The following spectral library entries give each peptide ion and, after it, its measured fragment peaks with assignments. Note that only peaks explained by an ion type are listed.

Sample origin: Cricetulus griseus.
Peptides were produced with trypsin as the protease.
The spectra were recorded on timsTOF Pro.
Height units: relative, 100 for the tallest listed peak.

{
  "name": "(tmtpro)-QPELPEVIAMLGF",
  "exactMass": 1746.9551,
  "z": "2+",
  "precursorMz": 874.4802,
  "mzs": [120.080,166.087,305.211,433.270,439.251,651.363,659.362,772.448,958.516,998.542,1069.620,1079.607,1097.625,1210.694,1281.725],
  "intensities": [28,15,3,15,6,13,4,100,3,45,15,4,66,26,25],
  "annotation": ["imm. F","y1","whole tag","b1","internal LPEV","y6","b3","b4","y9-18","b6","a7","b7-18","b7","b8","b9"]
}
ID confidence: very high

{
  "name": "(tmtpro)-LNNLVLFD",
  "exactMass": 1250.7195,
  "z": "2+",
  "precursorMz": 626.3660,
  "mzs": [120.082,281.115,305.216,390.303,418.298,504.344,532.340,618.389,646.382,731.469,759.465,830.542,858.534,971.624],
  "intensities": [78,2,3,4,11,2,29,13,100,22,58,4,24,2],
  "annotation": ["imm. F","y2","whole tag","a1","b1","a2","b2","a3","b3","a4","b4","a5","b5","b6"]
}
ID confidence: high

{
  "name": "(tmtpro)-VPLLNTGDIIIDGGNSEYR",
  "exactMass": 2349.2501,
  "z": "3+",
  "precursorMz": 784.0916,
  "mzs": [112.087,136.077,305.211,321.156,404.279,449.218,586.426,614.417,651.279,668.295,725.321,727.498,764.334,782.338,841.550,880.348,897.365,1010.449,1106.522,1123.541,1227.710],
  "intensities": [14,62,13,5,61,11,13,100,9,5,6,50,10,52,33,15,35,44,9,11,6],
  "annotation": ["imm. R-17","imm. Y","whole tag","y2-17","b1","y3-18","a3","b3","y5-17","y5","y6","b4","y7-18","y7","b5","y8-17","y8","y9","y10-17","y10","b9"]
}
ID confidence: very high